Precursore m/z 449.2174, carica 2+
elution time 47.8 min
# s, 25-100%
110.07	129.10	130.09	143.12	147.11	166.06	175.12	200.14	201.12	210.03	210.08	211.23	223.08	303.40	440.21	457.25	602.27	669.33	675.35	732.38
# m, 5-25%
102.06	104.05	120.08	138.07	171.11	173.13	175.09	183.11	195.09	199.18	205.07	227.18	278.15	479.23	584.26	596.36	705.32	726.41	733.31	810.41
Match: (fo)-HGPVGSGMK (prob. 90%)
Modified residues: formylation on the N-terminus; Molecular formula: C37H60N12O12S; Theoretical neutral mass: 896.4174 Da; Precursor error: +3.1 ppm; Organism: Drosophila melanogaster
Explained peaks: 104.05 imm M | 110.07 imm H | 129.10 y1-H2O | 130.09 y1-NH3 | 138.07 a1 | 147.11 y1 | 166.06 b1 | 195.09 a2 | 205.07 b2-H2O | 223.08 b2 | 278.15 y2 | 440.21 p-H2O++ | 479.23 y5 | 602.27 b7-H2O | 675.35 y7 | 732.38 y8 | 733.31 b8-H2O

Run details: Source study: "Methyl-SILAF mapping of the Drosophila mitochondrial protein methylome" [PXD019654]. This sample is of Drosophila melanogaster origin. Protein cleavage by trypsin. Precursors were fragmented using HCD.